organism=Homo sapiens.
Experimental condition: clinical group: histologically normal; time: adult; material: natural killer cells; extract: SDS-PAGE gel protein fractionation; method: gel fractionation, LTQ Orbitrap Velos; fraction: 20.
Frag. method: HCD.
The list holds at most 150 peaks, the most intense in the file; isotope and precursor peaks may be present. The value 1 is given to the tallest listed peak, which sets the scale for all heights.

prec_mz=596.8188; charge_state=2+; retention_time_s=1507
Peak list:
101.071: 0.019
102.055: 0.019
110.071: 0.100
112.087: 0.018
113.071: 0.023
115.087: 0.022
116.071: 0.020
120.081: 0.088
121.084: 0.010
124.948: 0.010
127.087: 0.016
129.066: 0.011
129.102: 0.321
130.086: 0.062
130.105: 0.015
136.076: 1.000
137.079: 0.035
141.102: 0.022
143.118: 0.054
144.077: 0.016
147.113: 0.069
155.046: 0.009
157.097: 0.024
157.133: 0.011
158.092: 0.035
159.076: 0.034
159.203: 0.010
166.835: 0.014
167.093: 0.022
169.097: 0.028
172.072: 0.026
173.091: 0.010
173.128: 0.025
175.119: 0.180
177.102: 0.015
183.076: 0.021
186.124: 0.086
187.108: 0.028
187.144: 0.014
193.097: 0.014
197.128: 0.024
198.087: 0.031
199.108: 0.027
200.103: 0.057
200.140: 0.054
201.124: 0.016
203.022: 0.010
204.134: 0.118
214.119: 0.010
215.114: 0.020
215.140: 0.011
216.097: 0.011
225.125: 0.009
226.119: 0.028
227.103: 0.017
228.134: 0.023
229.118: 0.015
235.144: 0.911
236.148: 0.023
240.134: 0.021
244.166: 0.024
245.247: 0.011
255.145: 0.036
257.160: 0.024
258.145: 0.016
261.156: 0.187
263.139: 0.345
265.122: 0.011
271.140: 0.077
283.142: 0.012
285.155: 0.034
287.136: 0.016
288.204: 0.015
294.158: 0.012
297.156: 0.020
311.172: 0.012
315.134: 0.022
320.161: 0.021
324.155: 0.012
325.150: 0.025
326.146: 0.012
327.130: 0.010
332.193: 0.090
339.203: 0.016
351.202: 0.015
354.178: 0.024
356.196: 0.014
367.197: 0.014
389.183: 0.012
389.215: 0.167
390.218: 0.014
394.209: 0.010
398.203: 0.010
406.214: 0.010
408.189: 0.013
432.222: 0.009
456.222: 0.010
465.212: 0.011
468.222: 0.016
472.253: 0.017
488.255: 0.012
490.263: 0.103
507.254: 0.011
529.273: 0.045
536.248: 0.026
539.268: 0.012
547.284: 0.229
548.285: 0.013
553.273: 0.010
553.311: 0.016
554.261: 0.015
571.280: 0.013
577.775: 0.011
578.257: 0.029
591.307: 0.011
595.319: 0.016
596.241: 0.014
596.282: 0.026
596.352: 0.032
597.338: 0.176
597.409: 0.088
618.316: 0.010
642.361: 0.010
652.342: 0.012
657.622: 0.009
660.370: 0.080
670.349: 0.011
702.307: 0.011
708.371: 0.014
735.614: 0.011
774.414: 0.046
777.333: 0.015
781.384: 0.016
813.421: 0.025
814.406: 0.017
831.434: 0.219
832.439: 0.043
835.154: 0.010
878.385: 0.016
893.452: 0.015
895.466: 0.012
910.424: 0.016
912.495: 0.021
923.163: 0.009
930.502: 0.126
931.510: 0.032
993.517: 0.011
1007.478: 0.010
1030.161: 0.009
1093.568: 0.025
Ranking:
  VYVGNLGTGAGKG, 99%
Modifications: none; Elemental formula: C52H85N15O17; Calculated mass: 1191.6248 Da; Explained intensity: 67%; Backbone bonds with an ion: 11 of 12; Source protein: Serine/arginine-rich splicing factor 7 (SRSF7, Q16629); Taxon: Homo sapiens
Ions assigned:
mz,ion
101.071,internal GA-CO
129.066,internal GA
129.102,internal VG-CO
130.105,internal VG-CO iso1
136.076,imm(Y)
137.079,imm(Y) iso1
144.077,internal GN-CO
157.097,internal VG
159.076,internal GT
172.072,internal GN
186.124,y2-H2O
187.108,y2-NH3
198.087,internal GTG-H2O
200.140,internal NL-CO
204.134,y2
216.097,internal GTG
228.134,internal NL
235.144,a2
236.148,a2 iso1
257.160,internal AGK
261.156,y3
263.139,b2
271.140,internal VGN
285.155,internal GNL
287.136,internal GTGA
320.161,internal YVG
332.193,y4
389.215,y5
390.218,y5 iso1
472.253,y6-H2O
490.263,y6
529.273,y7-H2O
547.284,y7
548.285,y7 iso1
642.361,y8-H2O
660.370,y8
774.414,y9
813.421,y10-H2O
814.406,y10-NH3
831.434,y10
832.439,y10 iso1
912.495,y11-H2O
930.502,y11
931.510,y11 iso1
1093.568,y12